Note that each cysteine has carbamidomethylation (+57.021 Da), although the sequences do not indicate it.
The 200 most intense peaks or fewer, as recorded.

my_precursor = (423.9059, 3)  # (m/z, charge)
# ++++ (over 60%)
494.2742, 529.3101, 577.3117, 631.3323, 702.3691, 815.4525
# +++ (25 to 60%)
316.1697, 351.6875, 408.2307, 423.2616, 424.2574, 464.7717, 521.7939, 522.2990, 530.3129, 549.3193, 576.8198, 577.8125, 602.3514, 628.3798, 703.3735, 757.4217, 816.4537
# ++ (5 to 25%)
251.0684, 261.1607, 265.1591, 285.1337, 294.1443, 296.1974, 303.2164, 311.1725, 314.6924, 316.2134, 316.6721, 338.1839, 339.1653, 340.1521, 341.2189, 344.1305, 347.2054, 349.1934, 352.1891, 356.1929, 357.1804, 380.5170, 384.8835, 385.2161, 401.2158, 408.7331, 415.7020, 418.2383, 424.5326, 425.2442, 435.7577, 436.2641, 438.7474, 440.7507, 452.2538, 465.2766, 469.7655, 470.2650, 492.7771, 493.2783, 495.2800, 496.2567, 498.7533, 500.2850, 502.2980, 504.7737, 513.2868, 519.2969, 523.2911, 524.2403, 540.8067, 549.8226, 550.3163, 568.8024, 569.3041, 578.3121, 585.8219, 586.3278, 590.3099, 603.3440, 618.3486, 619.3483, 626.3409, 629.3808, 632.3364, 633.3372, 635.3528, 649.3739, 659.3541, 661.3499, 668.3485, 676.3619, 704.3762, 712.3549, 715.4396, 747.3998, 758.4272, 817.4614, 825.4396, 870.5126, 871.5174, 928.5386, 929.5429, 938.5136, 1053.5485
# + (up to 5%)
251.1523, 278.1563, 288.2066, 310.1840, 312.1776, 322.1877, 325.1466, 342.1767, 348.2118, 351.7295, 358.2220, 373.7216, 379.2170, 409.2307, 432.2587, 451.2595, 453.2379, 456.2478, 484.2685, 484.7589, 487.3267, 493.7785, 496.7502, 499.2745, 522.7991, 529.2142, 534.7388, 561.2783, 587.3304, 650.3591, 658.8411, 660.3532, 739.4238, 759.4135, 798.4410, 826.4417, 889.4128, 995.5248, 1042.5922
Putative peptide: VQNILAHFTAR, probability 0.99
Modifications: none
Theoretical neutral mass: 1268.6990 Da
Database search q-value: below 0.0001
Protein match: Tetratricopeptide repeat protein (MXAN_4959, Q1D2K8)
Organism: Myxococcus xanthus
Peak annotations: internal HF = 285.1337, y8^3+ = 310.1840, y5^2+ = 316.1697, y5^2+ 13C = 316.6721, internal LAH = 322.1877, internal NIL = 341.2189, b3 = 342.1767, y3 = 347.2054, y3 13C = 348.2118, y6^2+ = 351.6875, y6^2+ 13C = 352.1891, internal QNI = 356.1929, y7^2+ = 408.2307, y7^2+ 13C = 408.7331, y7^2+ 13C2 = 409.2307, y8^2+ = 464.7717, y8^2+ 13C = 465.2766, y4 = 494.2742, y4 13C = 495.2800, y9^2+ = 521.7939, y9^2+ 13C = 522.2990, y9^2+ 13C2 = 522.7991, y10-H2O^2+ = 576.8198, y10-NH3^2+ = 577.3117, y10-NH3^2+ 13C = 577.8125, y10-NH3^2+ 13C2 = 578.3121, y10^2+ = 585.8219, y10^2+ 13C = 586.3278, y5 = 631.3323, y5 13C = 632.3364, y5 13C2 = 633.3372, y6 = 702.3691, y6 13C = 703.3735, y6 13C2 = 704.3762, b7-NH3 = 759.4135, y7 = 815.4525, y7 13C = 816.4537, y7 13C2 = 817.4614, y8 = 928.5386, y8 13C = 929.5429
Apparently also in the isolation window: GLLNLEVPERK (3+), giving y2 = 303.2164, y3 = 432.2587, y4 = 529.3101, y5 = 628.3798, y6 = 757.4217

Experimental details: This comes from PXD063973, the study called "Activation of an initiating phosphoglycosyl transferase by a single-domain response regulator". Species sampled: Myxococcus xanthus DK 1622. Sample details: strain: DK1622 background; material: cells. Proteins were cut into peptides with trypsin. Fragmentation was carried out by HCD, with Orbitrap Exploris 480 as the instrument.